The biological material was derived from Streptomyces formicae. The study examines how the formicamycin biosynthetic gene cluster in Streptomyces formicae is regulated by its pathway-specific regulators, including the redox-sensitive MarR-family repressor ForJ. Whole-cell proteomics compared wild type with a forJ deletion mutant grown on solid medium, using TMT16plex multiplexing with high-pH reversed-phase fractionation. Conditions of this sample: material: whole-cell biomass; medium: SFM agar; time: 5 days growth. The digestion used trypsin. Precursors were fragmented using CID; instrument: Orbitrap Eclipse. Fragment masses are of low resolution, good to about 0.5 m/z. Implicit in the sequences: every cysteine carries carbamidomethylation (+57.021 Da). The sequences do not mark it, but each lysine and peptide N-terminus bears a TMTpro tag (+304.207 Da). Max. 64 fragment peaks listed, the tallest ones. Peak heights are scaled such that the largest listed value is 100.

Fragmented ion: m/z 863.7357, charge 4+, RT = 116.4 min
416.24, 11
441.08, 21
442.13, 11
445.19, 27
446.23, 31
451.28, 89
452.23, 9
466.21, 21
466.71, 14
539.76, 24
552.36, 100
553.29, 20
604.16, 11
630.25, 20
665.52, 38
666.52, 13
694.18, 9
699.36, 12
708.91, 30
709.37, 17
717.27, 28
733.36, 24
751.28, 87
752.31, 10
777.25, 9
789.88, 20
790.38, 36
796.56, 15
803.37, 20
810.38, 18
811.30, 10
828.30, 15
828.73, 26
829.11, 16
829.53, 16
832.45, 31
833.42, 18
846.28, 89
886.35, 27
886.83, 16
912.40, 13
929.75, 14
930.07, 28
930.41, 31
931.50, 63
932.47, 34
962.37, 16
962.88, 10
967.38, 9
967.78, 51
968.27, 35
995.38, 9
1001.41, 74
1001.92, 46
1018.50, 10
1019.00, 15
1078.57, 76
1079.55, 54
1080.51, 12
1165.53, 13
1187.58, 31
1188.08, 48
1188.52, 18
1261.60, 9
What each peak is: 451.28 [y1 +K], 552.36 [y2 +T], 665.52 [y3 +I], 796.56 [y4 +M], 1019.00 [y15 2+], 1188.08 [y18 2+ +PQL], 733.36 [b4], 832.45 [b5 +V], 1078.57 [b7 +VF], 931.50 [b6 or b14 2+], 452.23 [y1 iso1], 553.29 [y2 iso1], 666.52 [y3 iso1], 833.42 [b5 iso1], 1079.55 [b7 iso1]
Assignment: VDDVVVFPQLSQDDILQIVDLMITK
Chance of being right: 90%
Also possible: nothing close
Mods: only the fixed ones; Precursor mass error: -1.3 ppm; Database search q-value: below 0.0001; Taxon: Streptomyces formicae; Neutral mass: 3450.914 Da; Stretches of unproven order: V1-V4, V6-F7, P8-L10, S11-L21